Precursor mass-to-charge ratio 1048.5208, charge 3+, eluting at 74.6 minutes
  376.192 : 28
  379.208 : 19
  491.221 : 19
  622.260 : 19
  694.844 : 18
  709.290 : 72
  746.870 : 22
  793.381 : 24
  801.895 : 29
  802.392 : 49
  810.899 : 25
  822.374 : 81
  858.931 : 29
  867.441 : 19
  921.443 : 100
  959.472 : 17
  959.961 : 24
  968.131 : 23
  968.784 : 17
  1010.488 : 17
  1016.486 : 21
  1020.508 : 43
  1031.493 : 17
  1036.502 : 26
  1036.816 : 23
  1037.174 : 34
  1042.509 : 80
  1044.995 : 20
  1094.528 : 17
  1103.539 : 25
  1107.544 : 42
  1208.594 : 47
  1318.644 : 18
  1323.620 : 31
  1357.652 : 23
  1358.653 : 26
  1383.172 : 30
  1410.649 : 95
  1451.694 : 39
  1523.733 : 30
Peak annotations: {"y(3)": 376.192, "b(3)": 379.208, "y(4)": 491.221, "y(5)": 622.260, "b(11)-17(2+)": 694.844, "y(6)": 709.290, "b(12)(2+)": 746.870, "b(13)-18(2+)": 801.895, "b(13)-17(2+)": 802.392, "b(13)(2+)": 810.899, "y(7)": 822.374, "b(14)-17(2+)": 858.931, "b(14)(2+)": 867.441, "y(8)": 921.443, "b(16)-18(2+)": 959.472, "b(16)-17(2+)": 959.961, "y(25)(3+)": 968.131, "b(17)-17(2+)": 1010.488, "y(9)": 1020.508, "p-18(3+)": 1042.509, "b(19)-17(2+)": 1103.539, "y(10)": 1107.544, "y(11)": 1208.594, "y(23)(2+)": 1318.644, "y(12)": 1323.620, "y(24)(2+)": 1383.172, "y(13)": 1410.649, "y(25)(2+)": 1451.694, "y(14)": 1523.733}
Potential peptides:
1) QIHEEEIRELQSQISDTSVVLSMDNSR (0.90)
Modified residues: none | Elemental formula: C129H215N39O50S | Protein match: Keratin, type II cytoskeletal 8 (Krt8, P11679) | Location: 232-258 | Observed mass: 3142.541 Da

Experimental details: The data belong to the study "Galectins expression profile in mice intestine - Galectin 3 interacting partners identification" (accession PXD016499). The sample is from Mus musculus. Experimental condition: strain: C57BL/6; material: jejunum enterocytes. Proteins were proteolysed with trypsin. Fragmentation was done with HCD.